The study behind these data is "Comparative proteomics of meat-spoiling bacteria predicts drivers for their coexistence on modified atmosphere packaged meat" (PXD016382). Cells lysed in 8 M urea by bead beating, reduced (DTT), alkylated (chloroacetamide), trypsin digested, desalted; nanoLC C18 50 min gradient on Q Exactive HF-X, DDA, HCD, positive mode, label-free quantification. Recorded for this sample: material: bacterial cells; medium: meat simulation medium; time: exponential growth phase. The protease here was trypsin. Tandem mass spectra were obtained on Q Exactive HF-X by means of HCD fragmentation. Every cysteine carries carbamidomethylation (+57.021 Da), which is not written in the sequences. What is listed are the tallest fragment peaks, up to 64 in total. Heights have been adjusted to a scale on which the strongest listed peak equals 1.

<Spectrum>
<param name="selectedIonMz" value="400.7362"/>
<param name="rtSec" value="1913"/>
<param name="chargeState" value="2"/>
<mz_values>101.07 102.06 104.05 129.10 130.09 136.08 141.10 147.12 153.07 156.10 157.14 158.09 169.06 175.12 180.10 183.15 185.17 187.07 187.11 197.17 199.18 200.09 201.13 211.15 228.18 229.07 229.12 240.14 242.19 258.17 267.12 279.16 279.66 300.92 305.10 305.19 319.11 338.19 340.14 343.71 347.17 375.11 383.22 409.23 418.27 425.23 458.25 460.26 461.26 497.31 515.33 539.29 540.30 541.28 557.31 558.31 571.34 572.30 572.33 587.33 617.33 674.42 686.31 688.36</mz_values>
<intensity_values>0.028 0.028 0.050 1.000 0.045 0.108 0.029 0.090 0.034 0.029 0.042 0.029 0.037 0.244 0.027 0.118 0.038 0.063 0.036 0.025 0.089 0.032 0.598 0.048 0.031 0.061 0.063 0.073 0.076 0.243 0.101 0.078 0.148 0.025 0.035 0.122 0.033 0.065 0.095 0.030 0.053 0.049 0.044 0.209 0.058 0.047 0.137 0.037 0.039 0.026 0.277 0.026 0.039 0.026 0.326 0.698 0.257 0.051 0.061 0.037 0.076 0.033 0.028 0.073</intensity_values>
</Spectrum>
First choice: EGVPIGTK
Probability: 99%
Formula: C35H61N9O12; Precursor error: +17.3 ppm; Explained intensity: 38%; Bonds covered: 5 of 7; Species: Brochothrix thermosphacta; Neutral mass: 799.458 Da
Assigned peaks: a1 at 102.06 | y1-H2O at 129.10 | y1-NH3 at 130.09 | y1 at 147.12 | b2-H2O at 169.06 | b2 at 187.07 | y4-NH3++ at 201.13 | y5++ at 258.17 | y3 at 305.19 | y4 at 418.27 | y5-H2O at 497.31 | y5 at 515.33